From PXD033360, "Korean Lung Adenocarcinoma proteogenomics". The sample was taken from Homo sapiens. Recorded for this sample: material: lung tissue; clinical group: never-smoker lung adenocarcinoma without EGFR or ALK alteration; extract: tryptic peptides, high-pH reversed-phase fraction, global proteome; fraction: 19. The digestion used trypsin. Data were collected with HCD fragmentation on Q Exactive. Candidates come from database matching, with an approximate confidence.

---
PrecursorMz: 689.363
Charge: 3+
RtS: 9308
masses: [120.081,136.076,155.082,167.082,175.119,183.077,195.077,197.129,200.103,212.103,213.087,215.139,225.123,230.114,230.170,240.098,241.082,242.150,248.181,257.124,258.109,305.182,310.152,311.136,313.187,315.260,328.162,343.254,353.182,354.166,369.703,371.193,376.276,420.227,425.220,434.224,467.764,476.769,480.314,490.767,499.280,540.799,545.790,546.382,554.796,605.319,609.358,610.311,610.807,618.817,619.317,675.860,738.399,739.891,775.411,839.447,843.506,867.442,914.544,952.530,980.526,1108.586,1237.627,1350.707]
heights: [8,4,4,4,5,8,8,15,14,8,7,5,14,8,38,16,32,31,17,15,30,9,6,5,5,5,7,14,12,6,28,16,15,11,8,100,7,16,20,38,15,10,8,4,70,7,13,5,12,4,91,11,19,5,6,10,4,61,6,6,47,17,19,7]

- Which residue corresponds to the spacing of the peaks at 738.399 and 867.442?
  The spacing comes out at 129.043. That corresponds to glutamate (E), residue mass 129.043.

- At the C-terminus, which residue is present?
  Glutamate, E.

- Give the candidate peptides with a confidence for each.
  [TMT6plex]-LHEEEIQELQAQIQE (90%)

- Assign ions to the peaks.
  200.10 [int(QA)], 230.17 [tag ion], 242.15 [int(IQ)], 258.11 [y2-H2O], 305.18 [b3++], 313.19 [int(LQA)], 315.26 [a1], 328.16 [int(QAQ)], 343.25 [b1], 369.70 [b4++], 371.19 [y3-H2O], 425.22 [b5-H2O++], 434.22 [b5++], 480.31 [b2], 490.77 [b6++], 545.79 [b7-H2O++], 554.80 [b7++], 609.36 [b3], 610.31 [b8-H2O++], 610.81 [b8-NH3++], 619.32 [b8++], 675.86 [b9++], 738.40 [b4], 739.89 [b10++], 775.41 [b11++], 839.45 [a5], 867.44 [b5], 952.53 [a6], 980.53 [b6], 1108.59 [b7], 1237.63 [b8], 1350.71 [b9]

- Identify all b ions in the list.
  b1, b2, b3, b4, b5, b6, b7, b8, b9, b10 and b11.

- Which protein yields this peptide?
  Vimentin (VIM, P08670), residues 237 to 251.

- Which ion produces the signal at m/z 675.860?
  The m/z 675.860 peak is b9++, meaning the first 9 residues (LHEEEIQEL), charge 2+.